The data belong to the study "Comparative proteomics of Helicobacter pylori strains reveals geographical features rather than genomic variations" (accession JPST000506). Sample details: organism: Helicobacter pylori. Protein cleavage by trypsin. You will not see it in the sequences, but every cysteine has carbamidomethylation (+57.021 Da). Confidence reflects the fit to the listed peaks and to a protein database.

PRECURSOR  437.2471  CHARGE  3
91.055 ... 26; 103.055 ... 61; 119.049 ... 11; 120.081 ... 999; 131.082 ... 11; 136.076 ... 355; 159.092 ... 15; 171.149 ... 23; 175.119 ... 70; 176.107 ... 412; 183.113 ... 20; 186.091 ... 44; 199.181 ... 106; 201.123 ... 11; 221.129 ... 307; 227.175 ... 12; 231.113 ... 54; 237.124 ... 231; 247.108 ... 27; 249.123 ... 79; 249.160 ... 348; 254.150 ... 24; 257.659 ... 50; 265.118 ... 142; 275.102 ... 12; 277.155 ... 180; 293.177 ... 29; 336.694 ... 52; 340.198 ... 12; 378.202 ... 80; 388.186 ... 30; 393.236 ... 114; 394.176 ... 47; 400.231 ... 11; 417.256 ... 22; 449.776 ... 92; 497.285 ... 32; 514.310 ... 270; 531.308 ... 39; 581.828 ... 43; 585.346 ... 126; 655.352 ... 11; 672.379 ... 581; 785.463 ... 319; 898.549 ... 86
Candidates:
#1 FTYLISAPNKR (prob. 99%)
Mods: none
Share of listed intensity explained: 88%
Cleavages seen: 9 of 10
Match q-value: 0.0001
Neutral mass: 1308.719 Da
Order not shown by the fragments: N9-K10
Ion assignments: 120.081 [F immonium] | 136.076 [Y immonium] | 175.119 [y1] | 183.113 [IS-H2O internal] | 199.181 [LI-CO internal] | 201.123 [IS internal] | 221.129 [a2] | 227.175 [LI internal] | 231.113 [b2-H2O] | 237.124 [TY-CO internal] | 247.108 [TY-H2O internal] | 249.123 [b2] | 249.160 [YL-CO internal] | 257.659 [y4++] | 265.118 [TY internal] | 277.155 [YL internal] | 293.177 [y5++] | 336.694 [y6++] | 340.198 [PNK internal] | 378.202 [TYL internal] | 393.236 [y7++] | 394.176 [b3-H2O] | 400.231 [y3-NH3] | 417.256 [y3] | 449.776 [y8++] | 497.285 [y4-NH3] | 514.310 [y4] | 531.308 [y9++] | 581.828 [y10++] | 585.346 [y5] | 655.352 [y6-NH3] | 672.379 [y6] | 785.463 [y7] | 898.549 [y8]